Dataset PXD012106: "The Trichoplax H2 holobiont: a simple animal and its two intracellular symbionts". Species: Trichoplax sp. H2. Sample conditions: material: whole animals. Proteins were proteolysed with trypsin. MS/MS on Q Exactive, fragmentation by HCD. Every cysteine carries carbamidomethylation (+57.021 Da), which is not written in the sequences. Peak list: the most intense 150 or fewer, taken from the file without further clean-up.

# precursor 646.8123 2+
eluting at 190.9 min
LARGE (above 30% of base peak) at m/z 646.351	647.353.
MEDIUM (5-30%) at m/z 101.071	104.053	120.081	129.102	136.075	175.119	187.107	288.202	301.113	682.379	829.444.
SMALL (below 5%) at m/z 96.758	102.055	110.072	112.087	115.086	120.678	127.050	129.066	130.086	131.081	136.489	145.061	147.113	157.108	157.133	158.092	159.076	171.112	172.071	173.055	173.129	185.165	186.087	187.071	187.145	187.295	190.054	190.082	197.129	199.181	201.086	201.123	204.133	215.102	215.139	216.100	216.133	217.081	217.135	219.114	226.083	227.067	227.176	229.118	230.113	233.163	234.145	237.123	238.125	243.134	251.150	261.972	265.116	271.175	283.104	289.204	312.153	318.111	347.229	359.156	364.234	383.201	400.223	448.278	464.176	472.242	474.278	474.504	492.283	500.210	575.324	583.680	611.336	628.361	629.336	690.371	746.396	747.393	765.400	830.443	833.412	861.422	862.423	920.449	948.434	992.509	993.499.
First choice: DGQYFAYTLSK
How sure: secure
Other contenders: n/a
Chemical formula: C60H85N13O19
Theoretical neutral mass: 1291.6085 Da
Precursor mass error: +1.2 ppm
Explained intensity: 23%
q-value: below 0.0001
Stretches of unproven order: D1-G2
Marked peaks: {"101.071": "imm. Q", "120.081": "imm. F", "129.102": "y1-H2O", "130.086": "y1-NH3", "136.075": "imm. Y", "145.061": "a2", "147.113": "y1", "173.055": "b2", "216.133": "y2-H2O", "234.145": "y2", "283.104": "b3-H2O", "301.113": "b3", "347.229": "y3", "448.278": "y4", "464.176": "b4", "611.336": "y5", "682.379": "y6", "829.444": "y7", "830.443": "y7 13C", "992.509": "y8"}